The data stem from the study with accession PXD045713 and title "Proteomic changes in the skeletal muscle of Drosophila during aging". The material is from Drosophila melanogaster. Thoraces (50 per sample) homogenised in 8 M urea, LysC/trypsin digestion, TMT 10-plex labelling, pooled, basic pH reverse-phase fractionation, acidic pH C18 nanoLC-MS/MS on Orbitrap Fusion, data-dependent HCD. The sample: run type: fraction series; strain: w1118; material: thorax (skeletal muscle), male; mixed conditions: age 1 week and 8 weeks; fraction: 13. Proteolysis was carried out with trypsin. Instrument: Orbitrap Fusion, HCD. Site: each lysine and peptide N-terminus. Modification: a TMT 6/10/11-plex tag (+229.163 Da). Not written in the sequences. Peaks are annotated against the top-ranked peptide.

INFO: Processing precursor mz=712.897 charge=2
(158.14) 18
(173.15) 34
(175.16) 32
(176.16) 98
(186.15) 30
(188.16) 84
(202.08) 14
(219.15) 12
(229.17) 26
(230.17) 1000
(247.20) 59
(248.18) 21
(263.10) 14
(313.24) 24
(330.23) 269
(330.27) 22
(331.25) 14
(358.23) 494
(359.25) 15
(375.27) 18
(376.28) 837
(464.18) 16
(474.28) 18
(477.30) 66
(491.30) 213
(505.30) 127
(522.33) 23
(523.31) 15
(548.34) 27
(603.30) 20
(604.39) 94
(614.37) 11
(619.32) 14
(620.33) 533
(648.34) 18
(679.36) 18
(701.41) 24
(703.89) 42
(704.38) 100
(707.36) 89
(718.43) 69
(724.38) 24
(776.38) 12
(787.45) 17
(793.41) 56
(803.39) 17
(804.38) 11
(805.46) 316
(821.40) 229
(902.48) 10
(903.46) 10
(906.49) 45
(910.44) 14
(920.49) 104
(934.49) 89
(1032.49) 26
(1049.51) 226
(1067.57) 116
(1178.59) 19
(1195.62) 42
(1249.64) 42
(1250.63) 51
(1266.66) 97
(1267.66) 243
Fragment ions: 376.28 is y(1) +K; 491.30 is y(2) +D; 604.39 is y(3) +I; 718.43 is y(4) +N; 805.46 is y(5) +S; 920.49 is y(6) +D; 1067.57 is y(7) +F; 358.23 is b(1) +Q; 505.30 is b(2) +F; 620.33 is b(3) +D; 707.36 is b(4) +S; 821.40 is b(5) +N; 934.49 is b(6) +I; 1049.51 is b(7) +D; 359.25 is y(1)-NH3; 474.28 is y(2)-NH3; 701.41 is y(4)-NH3; 787.45 is y(5)-H2O; 902.48 is y(6)-H2O; 903.46 is y(6)-NH3; 603.30 is b(3)-NH3; 803.39 is b(5)-H2O; 804.38 is b(5)-NH3; 1032.49 is b(7)-NH3; 330.23 is a(1); 477.30 is a(2); 679.36 is a(4); 793.41 is a(5); 906.49 is a(6); 703.89 is parent-H2O++; 704.38 is parent-NH3++; 202.08 is internal SN; 263.10 is internal FD; 464.18 is internal FDSN; 230.17 is whole tag
Peptide call: QFDSNIDK (prob. 0.90)
Chemical formula: C57[13C]8H103N13[15N]2O20
Matched intensity: 82%
Backbone bonds with an ion: 7 of 7
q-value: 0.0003
Protein: Serpin, putative (Spn43Ab, Q9U5W8)
Protein positions: 131-138
Organism: Drosophila melanogaster
Order taken from the database: none